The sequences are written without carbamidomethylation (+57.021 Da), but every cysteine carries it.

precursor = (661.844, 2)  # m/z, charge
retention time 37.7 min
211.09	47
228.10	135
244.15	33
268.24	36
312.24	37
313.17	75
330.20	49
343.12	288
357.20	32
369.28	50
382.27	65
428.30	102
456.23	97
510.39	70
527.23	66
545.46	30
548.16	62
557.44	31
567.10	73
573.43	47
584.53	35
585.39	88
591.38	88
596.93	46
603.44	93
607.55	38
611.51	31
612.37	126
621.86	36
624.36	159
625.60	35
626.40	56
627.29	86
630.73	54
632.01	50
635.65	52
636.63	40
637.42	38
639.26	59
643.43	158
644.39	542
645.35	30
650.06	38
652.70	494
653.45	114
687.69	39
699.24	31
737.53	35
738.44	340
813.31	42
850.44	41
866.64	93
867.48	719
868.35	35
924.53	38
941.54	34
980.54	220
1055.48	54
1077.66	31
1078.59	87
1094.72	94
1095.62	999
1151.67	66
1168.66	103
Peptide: VQDIENNQNLK(+8) (99%)
Monoisotopic mass: 1321.6717 Da | Explained intensity: 64% | Protein match: ABC transporter, substrate-binding protein (NWMN_0173, A0A0H3KDN6) | Position in protein: 234-244 | Taxon: Staphylococcus aureus
Annotated peaks: b2-NH3 (211.09), b2 (228.10), y2 (268.24), b3 (343.12), y3 (382.27), a4 (428.30), b4 (456.23), y4 (510.39), b5 (585.39), y10-H2O++ (603.44), y10++ (612.37), y5 (624.36), precursor-H2O++ (652.70), b6 (699.24), y6 (738.44), b7 (813.31), y7-NH3 (850.44), y7 (867.48), y7 13C (868.35), b8-NH3 (924.53), b8 (941.54), y8 (980.54), b9 (1055.48), y9-H2O (1077.66), y9-NH3 (1078.59), y9 (1095.62), b10 (1168.66)

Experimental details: The sample was taken from Staphylococcus aureus subsp. aureus str. Newman. Enzymatic digestion was performed using trypsin. The experiment used CID for fragmentation. Fragment masses are of low resolution, good to about 0.5 m/z.